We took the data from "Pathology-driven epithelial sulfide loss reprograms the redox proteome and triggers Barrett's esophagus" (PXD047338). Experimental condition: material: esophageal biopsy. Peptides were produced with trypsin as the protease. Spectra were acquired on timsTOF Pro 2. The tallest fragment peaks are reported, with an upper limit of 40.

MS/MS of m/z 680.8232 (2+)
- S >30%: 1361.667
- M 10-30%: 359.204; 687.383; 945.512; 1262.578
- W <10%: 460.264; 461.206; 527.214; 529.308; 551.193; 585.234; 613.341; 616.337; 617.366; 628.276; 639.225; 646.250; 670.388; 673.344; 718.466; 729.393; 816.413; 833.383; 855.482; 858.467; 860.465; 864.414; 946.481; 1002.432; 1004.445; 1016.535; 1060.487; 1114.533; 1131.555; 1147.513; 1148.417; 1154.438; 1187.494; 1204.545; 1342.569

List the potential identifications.
VGGSDEEASGIPSR - very strong, 99%

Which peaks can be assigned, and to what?
y3 359.204, b6-H2O 527.214, y5 529.308, y6 616.337, y7 687.383, y8 816.413, b11 1002.432, y10 1060.487, y11 1147.513, y12-NH3 1187.494, y12 1204.545